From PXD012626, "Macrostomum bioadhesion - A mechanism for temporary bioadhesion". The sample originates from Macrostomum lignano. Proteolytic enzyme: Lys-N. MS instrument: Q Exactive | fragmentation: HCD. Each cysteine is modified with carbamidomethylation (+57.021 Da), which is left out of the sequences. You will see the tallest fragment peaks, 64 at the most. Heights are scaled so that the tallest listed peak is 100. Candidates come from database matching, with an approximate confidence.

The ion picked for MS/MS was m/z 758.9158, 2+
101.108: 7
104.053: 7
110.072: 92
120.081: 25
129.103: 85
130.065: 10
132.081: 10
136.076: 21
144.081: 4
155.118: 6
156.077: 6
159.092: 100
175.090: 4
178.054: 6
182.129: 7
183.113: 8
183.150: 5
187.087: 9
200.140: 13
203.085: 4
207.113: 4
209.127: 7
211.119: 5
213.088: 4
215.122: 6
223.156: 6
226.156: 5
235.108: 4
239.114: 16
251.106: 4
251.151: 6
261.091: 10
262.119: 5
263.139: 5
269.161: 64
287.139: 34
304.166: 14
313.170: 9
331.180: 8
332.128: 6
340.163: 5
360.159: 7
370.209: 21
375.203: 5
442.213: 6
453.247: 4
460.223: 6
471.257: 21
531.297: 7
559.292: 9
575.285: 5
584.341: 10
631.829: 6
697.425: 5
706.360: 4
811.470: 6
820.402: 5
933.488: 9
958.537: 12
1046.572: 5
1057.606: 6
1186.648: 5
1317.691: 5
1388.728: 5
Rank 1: KAMEVFNLLTTHI (near certain, 99%)
Theoretical neutral mass: 1515.8119 Da
Precursor error: +3.4 ppm
Bond coverage: 11 of 12
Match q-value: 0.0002
Measured neutral mass: 1515.817 Da
Stretches of unproven order: H12-I13
Explained peaks:
  269.161 y2 +HI
  370.209 y3 +T
  471.257 y4 +T
  584.341 y5 +L
  697.425 y6 +L
  811.470 y7 +N
  958.537 y8 +F
  1057.606 y9 +V
  1186.648 y10 +E
  1317.691 y11 +M
  1388.728 y12 +A
  200.140 b2 +KA
  331.180 b3 +M
  460.223 b4 +E
  559.292 b5 +V
  706.360 b6 +F
  820.402 b7 +N
  933.488 b8 +L
  1046.572 b9 +L
  251.151 y2-H2O
  453.247 y4-H2O
  182.129 b2-H2O
  183.113 b2-NH3
  313.170 b3-H2O
  442.213 b4-H2O
  101.108 a1
  531.297 a5
  175.090 AM-CO internal
  203.085 AM internal
  211.119 TH-CO internal
  239.114 TH internal
  261.091 ME internal
  262.119 FN internal
  332.128 AME internal
  340.163 TTH internal
  360.159 MEV internal
  375.203 FNL internal
  104.053 immonium M
  110.072 immonium H
  120.081 immonium F